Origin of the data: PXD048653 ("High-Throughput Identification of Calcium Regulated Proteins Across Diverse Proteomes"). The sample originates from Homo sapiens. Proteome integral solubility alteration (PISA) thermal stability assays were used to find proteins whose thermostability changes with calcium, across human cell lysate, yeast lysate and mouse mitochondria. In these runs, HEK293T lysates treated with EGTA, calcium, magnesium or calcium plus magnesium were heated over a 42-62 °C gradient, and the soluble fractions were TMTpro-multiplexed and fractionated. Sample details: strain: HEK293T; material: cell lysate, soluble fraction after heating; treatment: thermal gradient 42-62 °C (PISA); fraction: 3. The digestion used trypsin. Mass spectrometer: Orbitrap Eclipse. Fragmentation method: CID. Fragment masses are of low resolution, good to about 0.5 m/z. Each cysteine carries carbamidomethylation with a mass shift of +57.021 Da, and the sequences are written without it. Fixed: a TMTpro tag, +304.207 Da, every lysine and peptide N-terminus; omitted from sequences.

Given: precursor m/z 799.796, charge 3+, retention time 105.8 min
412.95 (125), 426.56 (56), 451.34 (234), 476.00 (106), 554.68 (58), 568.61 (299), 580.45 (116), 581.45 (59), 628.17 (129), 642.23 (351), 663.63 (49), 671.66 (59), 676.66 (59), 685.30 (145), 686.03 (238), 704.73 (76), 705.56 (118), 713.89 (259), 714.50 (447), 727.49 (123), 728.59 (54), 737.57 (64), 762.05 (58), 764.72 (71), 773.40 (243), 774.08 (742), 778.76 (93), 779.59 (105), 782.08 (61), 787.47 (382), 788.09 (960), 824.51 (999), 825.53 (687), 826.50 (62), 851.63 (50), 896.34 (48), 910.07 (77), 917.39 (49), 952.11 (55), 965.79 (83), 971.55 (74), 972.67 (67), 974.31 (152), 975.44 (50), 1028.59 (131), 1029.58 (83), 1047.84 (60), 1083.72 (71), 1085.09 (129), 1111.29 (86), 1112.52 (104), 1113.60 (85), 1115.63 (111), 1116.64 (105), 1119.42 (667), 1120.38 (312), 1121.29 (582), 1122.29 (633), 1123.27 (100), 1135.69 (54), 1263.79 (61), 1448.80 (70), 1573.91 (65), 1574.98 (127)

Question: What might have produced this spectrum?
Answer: KNVGQFSGFPFEK
Est. probability: 0.99
Runners-up: none

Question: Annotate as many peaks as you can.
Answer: y4++ (412.95), b2++ (426.56), y1 (451.34), b3++ (476.00), b5++ (568.61), y2 (580.45), y2 M+1 (581.45), b6++ (642.23), b7++ (685.30), b8++ (713.89), y3 (727.49), y3 M+1 (728.59), b1 (737.57), y11++ (774.08), b9-H2O++ (778.76), b9++ (787.47), y4 (824.51), y4 M+1 (825.53), b2 (851.63), y5 (971.55), b12++ (974.31), y6 (1028.59), y6 M+1 (1029.58), y7 (1115.63), b5 (1135.69), b9 (1573.91)

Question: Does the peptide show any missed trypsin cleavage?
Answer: 1 missed: after K1.

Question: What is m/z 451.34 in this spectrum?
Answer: m/z 451.34 is identified as y1, representing the last residue (K), charge 1+.